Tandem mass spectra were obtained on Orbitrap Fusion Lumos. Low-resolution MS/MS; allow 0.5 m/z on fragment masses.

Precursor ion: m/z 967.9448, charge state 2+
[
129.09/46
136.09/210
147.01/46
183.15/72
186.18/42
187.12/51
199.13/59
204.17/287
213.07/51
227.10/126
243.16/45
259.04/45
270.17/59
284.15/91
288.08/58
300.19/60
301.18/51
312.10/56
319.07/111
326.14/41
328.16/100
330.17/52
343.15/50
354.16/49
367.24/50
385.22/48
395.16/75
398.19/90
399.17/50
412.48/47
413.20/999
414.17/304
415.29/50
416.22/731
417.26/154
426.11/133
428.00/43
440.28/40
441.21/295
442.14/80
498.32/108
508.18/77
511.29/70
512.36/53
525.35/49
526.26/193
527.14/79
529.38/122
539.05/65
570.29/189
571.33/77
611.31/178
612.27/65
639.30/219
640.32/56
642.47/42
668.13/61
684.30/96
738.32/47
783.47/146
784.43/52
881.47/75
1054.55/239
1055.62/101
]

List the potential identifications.
[-17.0265]-QFS[+79.9663]LENVPEGELLPDGK [0.99]

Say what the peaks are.
147.01	y1 +K
204.17	y2 +G
319.07	y3 +D
416.22	y4 +P
529.38	y5 +L
642.47	y6 +L
1054.55	y10
259.04	b2 +[-17.0265]-QF
426.11	b3 +S[+79.9663]
539.05	b4 +L
668.13	b5 +E
881.47	b7 +NV
129.09	y1-H2O
186.18	y2-H2O
187.12	y2-NH3
328.16	b3-H3PO4
441.21	b4-H3PO4
570.29	b5-H3PO4
684.30	b6-H3PO4
783.47	b7-H3PO4
398.19	a3 or y4-H2O
417.26	y4 isotope
442.14	b4-H3PO4 isotope
571.33	b5-H3PO4 isotope
784.43	b7-H3PO4 isotope
1055.62	y10 isotope

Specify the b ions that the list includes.
b2, b3, b4, b5 and b7.

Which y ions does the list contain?
y1, y2, y3, y4, y5, y6 and y10.

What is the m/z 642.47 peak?
The ion y6 accounts for m/z 642.47: the last 6 residues (LLPDGK), charge 1+.

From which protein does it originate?
NEDD4-binding protein 1 (N4bp1, Q6A037), residues 297 to 313.